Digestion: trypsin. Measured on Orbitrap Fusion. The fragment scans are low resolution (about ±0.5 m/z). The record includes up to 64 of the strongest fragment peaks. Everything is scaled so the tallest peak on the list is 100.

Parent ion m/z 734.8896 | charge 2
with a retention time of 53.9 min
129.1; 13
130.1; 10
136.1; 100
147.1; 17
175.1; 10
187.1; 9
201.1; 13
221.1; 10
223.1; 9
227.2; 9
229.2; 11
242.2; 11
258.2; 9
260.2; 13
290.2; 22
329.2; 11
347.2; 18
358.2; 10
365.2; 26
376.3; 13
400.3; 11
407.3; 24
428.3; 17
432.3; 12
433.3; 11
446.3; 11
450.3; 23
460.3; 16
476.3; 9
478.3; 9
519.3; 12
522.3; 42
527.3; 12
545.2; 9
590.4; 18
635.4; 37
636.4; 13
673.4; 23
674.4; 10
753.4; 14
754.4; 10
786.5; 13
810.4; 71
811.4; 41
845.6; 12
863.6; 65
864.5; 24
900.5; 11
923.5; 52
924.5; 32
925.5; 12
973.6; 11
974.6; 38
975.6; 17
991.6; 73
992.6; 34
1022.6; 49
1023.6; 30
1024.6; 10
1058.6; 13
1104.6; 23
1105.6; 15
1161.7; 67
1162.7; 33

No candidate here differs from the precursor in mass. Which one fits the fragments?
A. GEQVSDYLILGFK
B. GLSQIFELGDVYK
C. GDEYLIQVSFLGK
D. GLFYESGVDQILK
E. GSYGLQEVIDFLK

GSYGLQEVIDFLK, candidate E. The matched b and y ions number 2 for A, 3 for B, 2 for C, 4 for D and 12 for E.

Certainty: firm, 99%
Marked peaks: 147.1 [y1+], 260.2 [y2+], 407.3 [y3+], 522.3 [y4+], 635.4 [y5+], 863.6 [y7+], 432.3 [y7++], 991.6 [y8+], 1104.6 [y9+], 1161.7 [y10+], 365.2 [b4+], 478.3 [b5+], 129.1 [y1-H2O+], 242.2 [y2-H2O+], 845.6 [y7-H2O+], 973.6 [y8-H2O+], 974.6 [y8-NH3+], 290.2 [b3-H2O+], 347.2 [b4-H2O+], 460.3 [b5-H2O+], 450.3 [a5+], 136.1 [imm(Y)], 636.4 [y5+ isotope], 864.5 [y7+ isotope], 975.6 [y8-NH3+ isotope], 992.6 [y8+ isotope], 1105.6 [y9+ isotope], 1162.7 [y10+ isotope]